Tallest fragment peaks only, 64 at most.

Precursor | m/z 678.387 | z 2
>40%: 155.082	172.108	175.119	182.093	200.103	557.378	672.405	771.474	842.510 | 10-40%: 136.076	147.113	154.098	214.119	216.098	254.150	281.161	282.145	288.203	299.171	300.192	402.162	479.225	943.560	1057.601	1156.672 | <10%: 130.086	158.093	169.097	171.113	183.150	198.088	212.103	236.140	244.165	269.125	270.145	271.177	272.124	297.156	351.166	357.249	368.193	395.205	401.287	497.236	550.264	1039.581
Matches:
#1 QAVNTAVDGVIIR - 0.99
Modifications: none | Formula: C58H102N18O19 | Share of listed intensity explained: 72% | Protein: Inter-alpha-trypsin inhibitor heavy chain H1 (ITIH1, A0A9L0S1S1) | Order not shown by the fragments: Q1-A2, G9-V10
Explained peaks: 158.093 -> y(1)-17 | 171.113 -> AV internal | 172.108 -> a(2) | 175.119 -> y(1) | 182.093 -> b(2)-18 | 198.088 -> NT-18 internal | 200.103 -> b(2) | 214.119 -> VN internal | 216.098 -> NT internal | 271.177 -> a(3) | 272.124 -> VDG internal | 281.161 -> b(3)-18 | 282.145 -> b(3)-17 | 288.203 -> y(2) | 299.171 -> b(3) | 395.205 -> b(4)-18 | 401.287 -> y(3) | 497.236 -> b(5)-17 | 557.378 -> y(5) | 672.405 -> y(6) | 771.474 -> y(7) | 842.510 -> y(8) | 943.560 -> y(9) | 1039.581 -> y(10)-18 | 1057.601 -> y(10) | 1156.672 -> y(11)

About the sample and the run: The sample material stems from Equus caballus. Digestion protease: trypsin. Acquisition was done on Q Exactive.